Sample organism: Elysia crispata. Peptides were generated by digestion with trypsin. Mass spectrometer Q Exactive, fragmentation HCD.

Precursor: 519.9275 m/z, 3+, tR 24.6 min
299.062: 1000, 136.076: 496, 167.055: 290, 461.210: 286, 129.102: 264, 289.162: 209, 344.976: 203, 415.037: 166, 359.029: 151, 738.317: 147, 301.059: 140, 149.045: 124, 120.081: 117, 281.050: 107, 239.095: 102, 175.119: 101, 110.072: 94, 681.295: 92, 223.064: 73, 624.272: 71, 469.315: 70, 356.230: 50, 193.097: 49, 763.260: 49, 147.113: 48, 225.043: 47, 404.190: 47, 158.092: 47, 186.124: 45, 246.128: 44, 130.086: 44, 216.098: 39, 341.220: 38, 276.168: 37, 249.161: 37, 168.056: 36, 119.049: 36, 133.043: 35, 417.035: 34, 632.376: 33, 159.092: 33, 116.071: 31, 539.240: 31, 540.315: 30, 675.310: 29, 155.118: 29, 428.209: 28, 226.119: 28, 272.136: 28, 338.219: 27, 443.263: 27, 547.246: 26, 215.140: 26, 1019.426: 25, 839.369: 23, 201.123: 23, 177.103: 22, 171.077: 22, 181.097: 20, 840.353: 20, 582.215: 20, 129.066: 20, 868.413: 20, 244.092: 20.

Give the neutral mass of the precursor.
It is 1556.761 Da, since (m/z − 1.00728) × 3 gives that value.

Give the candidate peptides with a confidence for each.
GGKLLYSTGGYGDGGR (99%)

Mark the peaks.
136.076 → Imm-Y
158.092 → y1-NH3
175.119 → y1
216.098 → TGG internal
226.119 → b3-NH3
272.136 → y3-NH3
289.162 → y3
338.219 → b4-H2O
356.230 → b4
404.190 → y4
461.210 → y5
469.315 → b5
624.272 → y6
632.376 → b6
681.295 → y7
738.317 → y8
839.369 → y9

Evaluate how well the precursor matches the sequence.
The calculated m/z is 519.9267, so the error is +1.5 ppm.

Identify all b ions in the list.
b4, b5 and b6.